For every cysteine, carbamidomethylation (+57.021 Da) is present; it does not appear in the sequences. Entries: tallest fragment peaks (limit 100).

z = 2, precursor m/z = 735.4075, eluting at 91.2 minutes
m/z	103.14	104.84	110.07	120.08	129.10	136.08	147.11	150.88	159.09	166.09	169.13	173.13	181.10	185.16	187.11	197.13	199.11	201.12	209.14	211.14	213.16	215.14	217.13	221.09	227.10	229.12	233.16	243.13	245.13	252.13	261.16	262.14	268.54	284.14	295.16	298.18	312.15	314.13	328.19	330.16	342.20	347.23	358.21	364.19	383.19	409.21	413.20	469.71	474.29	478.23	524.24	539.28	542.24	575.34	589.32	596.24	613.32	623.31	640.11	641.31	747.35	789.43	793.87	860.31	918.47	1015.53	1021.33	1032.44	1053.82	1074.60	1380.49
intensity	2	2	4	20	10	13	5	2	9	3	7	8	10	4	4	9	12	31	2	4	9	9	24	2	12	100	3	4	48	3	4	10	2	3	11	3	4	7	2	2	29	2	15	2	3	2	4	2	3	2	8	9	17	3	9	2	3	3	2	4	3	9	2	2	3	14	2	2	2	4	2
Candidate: VELLPESIDVLDK, probability 99%
Modifications: none
Elemental formula: C66H112N14O23
Precursor error: -1.4 ppm
Intensity explained: 44%
From protein: V-type proton ATPase subunit H (VMA13, P41807)
Specificity: one end was not made by the enzyme
Stretches of unproven order: V1-E2, S7-I8, V10-L11
Peak assignments:
| m/z | ion |
|---|---|
| 147.11 | y1 |
| 262.14 | y2 |
| 474.29 | y4 |
| 589.32 | y5 |
| 789.43 | y7 |
| 918.47 | y8 |
| 1015.53 | y9 |
| 229.12 | b2 |
| 342.20 | b3 |
| 129.10 | y1-H2O |
| 201.12 | a2 |
| 312.15 | int ESI-H2O |
| 314.13 | int PES |
| 328.19 | int IDV |
| 330.16 | int ESI |
| 542.24 | int PESID |
| 641.31 | int PESIDV |

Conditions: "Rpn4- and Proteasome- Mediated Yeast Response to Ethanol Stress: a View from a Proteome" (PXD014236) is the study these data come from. The analysed material came from Saccharomyces cerevisiae. Sample details: medium: YPD. The digest was prepared with trypsin. The mass spectrometer was Q Exactive HF.